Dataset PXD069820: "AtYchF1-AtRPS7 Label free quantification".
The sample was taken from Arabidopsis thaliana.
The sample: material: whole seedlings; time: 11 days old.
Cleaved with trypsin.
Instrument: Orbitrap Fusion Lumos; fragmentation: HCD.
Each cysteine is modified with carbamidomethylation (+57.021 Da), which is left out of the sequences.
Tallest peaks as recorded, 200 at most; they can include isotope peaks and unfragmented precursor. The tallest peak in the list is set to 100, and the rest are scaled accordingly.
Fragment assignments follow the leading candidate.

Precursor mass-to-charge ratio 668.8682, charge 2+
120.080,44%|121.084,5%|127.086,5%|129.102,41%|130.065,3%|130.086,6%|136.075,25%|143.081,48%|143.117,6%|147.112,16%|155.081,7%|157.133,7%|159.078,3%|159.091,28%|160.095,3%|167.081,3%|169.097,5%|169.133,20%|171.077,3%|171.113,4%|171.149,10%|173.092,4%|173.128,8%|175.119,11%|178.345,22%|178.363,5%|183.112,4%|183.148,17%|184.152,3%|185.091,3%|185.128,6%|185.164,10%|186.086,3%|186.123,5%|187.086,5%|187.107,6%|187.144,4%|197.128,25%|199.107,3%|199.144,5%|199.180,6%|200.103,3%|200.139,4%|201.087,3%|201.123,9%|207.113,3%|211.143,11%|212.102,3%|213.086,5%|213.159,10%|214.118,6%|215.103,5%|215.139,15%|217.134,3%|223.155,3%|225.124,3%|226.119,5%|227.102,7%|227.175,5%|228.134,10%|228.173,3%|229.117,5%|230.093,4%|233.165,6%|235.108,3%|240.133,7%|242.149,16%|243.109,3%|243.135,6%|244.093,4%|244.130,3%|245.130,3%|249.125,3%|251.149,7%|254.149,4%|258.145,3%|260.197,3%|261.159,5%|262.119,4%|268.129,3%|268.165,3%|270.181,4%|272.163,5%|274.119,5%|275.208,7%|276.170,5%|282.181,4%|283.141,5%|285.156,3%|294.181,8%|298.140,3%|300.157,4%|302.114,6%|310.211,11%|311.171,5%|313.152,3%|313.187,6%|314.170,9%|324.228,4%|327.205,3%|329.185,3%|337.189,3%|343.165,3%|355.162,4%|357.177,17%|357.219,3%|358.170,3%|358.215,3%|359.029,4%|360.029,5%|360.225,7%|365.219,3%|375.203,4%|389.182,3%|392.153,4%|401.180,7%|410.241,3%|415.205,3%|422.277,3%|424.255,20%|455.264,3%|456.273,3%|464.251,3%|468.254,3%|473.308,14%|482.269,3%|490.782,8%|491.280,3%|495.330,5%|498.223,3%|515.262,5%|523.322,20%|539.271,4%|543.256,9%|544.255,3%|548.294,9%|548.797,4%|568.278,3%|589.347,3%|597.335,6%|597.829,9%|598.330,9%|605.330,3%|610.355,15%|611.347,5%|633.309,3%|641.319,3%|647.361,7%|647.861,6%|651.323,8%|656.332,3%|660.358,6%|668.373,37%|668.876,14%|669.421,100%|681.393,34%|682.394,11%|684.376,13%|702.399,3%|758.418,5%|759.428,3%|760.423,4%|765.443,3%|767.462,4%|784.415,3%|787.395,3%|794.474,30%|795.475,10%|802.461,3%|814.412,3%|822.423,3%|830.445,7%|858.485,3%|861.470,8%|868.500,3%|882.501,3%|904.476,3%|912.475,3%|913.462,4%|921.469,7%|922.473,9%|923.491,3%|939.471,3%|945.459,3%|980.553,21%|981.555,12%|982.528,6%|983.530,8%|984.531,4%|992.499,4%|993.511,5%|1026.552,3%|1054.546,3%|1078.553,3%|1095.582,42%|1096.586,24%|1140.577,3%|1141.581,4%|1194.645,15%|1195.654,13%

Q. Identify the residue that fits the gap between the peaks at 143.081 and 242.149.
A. The spacing comes out at 99.068. That corresponds to valine (V), residue mass 99.068.

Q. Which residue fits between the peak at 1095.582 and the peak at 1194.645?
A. The interval measures 99.063 and matches valine (V), residue mass 99.068.

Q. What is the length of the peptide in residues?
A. Number of residues: 11.

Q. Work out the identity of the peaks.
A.
m/z 147.11: y1
m/z 275.21: y2
m/z 422.28: y3
m/z 523.32: y4
m/z 610.36: y5
m/z 681.39: y6
m/z 794.47: y7
m/z 980.55: y8
m/z 490.78: y8++
m/z 1095.58: y9
m/z 548.29: y9++
m/z 1194.65: y10
m/z 597.83: y10++
m/z 143.08: b1
m/z 242.15: b2
m/z 357.18: b3
m/z 543.26: b4
m/z 656.33: b5
m/z 814.41: b7
m/z 129.10: y1-H2O
m/z 130.09: y1-NH3
m/z 482.27: y8-NH3++
m/z 1078.55: y9-NH3
m/z 329.19: a3
m/z 515.26: a4
m/z 660.36: precursor-NH3++
m/z 401.18: internal-VDW
m/z 464.25: internal-STFK
m/z 120.08: immonium F
m/z 159.09: immonium W
m/z 121.08: immonium F iso1
m/z 160.10: immonium W iso1
m/z 491.28: y8++ iso1
m/z 544.26: b4 iso1
m/z 548.80: y9++ iso1
m/z 598.33: y10++ iso1
m/z 682.39: y6 iso1
m/z 795.48: y7 iso1
m/z 981.56: y8 iso1
m/z 1096.59: y9 iso1
m/z 1195.65: y10 iso1

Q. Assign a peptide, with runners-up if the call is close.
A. [+43.0058]-VVDWLASTFKK
Est. probability: 0.90
Alternatives: none